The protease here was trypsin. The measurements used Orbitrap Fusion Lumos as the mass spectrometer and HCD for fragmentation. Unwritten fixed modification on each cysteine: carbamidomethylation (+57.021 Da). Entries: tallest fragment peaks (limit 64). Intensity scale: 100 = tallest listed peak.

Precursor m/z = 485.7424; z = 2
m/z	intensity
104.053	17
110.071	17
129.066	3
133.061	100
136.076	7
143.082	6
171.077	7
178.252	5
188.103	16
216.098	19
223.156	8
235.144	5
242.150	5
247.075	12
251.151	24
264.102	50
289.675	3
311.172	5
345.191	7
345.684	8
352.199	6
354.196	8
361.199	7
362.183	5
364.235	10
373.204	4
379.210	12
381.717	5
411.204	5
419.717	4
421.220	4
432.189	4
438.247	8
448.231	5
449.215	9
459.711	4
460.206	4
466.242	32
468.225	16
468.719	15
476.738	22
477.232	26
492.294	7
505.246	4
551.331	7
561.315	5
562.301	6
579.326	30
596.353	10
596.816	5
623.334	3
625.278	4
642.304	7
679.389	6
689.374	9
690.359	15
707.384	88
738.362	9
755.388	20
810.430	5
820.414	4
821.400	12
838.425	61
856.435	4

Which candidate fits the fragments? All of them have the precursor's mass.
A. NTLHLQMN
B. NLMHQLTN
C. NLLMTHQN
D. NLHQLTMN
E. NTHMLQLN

NTLHLQMN (A). Per candidate, the matched b and y ions number 13 for A, 4 for B, 4 for C, 7 for D and 6 for E.

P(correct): 0.99
Peaks accounted for: imm. M (104.053) | imm. H (110.071) | y(1) (133.061) | a(2) (188.103) | b(2) (216.098) | int LH-CO (223.156) | int LQ (242.150) | y(2)-NH3 (247.075) | int LH (251.151) | y(2) (264.102) | b(3)-H2O (311.172) | b(6)-H2O^2 (345.191) | b(6)-NH3^2 (345.684) | int TLH (352.199) | b(6)^2 (354.196) | int LHL (364.235) | int HLQ (379.210) | b(7)-NH3^2 (411.204) | b(7)^2 (419.717) | a(4) (438.247) | b(4)-H2O (448.231) | b(4)-NH3 (449.215) | b(4) (466.242) | parent-H2O^2 (476.738) | parent-NH3^2 (477.232) | int LHLQ (492.294) | y(4) (505.246) | a(5) (551.331) | b(5)-H2O (561.315) | b(5)-NH3 (562.301) | b(5) (579.326) | y(5)-NH3 (625.278) | y(5) (642.304) | a(6) (679.389) | b(6)-H2O (689.374) | b(6)-NH3 (690.359) | b(6) (707.384) | y(6)-NH3 (738.362) | y(6) (755.388) | a(7) (810.430) | b(7)-H2O (820.414) | b(7)-NH3 (821.400) | b(7) (838.425) | y(7) (856.435)